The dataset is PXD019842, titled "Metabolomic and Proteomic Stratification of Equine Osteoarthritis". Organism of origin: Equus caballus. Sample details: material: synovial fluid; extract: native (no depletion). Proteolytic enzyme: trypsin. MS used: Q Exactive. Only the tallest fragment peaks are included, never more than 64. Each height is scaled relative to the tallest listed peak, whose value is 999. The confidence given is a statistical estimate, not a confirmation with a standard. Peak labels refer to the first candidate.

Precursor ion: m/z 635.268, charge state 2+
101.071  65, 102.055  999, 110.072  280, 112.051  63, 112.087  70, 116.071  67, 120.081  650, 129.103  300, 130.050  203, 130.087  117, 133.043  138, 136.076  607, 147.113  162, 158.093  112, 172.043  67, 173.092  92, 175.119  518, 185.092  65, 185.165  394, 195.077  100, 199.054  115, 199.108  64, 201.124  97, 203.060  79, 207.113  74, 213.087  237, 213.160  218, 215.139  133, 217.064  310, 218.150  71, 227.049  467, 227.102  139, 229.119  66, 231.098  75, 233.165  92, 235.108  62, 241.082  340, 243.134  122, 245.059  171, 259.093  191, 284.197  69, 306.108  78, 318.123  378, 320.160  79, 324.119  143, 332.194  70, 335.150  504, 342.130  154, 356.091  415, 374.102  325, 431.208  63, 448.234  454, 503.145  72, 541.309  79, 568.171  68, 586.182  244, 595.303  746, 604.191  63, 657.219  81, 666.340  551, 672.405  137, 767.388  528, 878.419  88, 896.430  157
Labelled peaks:
imm(E)	102.055
y(4)	595.303
imm(F)	120.081
y(5)	666.340
y(6)	767.388
y(1)	175.119
y(2)	335.150
b(2)-H2O	227.049
y(3)	448.234
b(3)-H2O	356.091
y(2)-NH3	318.123
int(EE-H2O)	241.082
b(3)	374.102
a(2)	217.064
b(5)-H2O	586.182
int(TE-H2O)	213.087
int(EE)	259.093
b(2)	245.059
y(7)	896.430
imm(C(cam))	133.043
y(1)-NH3	158.093
int(TA)	173.092
y(7)-H2O	878.419
b(6)-H2O	657.219
int(TAF)	320.160
int(TE)	231.098
b(4)	503.145
imm(R-NH3)	112.087
y(3)-NH3	431.208
b(5)	604.191
Best candidate: C(pyrocam)TEETAFIC(cam)R
Certainty: likely
Neutral mass: 1268.521 Da